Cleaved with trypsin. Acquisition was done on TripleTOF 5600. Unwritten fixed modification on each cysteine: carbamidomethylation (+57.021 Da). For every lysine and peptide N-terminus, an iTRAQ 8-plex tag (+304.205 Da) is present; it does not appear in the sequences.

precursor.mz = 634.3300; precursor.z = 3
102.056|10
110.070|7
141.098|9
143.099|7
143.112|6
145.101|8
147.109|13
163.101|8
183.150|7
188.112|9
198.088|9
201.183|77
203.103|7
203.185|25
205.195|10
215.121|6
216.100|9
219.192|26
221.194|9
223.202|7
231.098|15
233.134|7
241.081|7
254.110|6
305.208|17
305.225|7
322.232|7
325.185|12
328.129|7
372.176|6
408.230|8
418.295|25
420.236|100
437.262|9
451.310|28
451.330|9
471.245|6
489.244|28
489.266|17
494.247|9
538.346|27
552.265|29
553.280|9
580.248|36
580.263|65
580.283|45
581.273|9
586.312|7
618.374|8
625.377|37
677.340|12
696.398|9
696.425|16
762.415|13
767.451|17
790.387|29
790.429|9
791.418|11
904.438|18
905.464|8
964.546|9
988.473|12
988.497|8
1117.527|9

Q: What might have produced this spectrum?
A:
- DCPLNTEAASSK [very high]

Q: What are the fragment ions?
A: 420.236 = b1, 580.263 = b2, 625.377 = y3, 552.265 = a2, 790.387 = b4, 451.310 = y1, 538.346 = y2, 904.438 = b5, 305.208 = intact tag, 767.451 = y5, 696.425 = y4, 988.473 = b6-NH3, 325.185 = internal PLN

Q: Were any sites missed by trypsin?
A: No missed sites.

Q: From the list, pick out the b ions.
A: b1, b2, b4 and b5.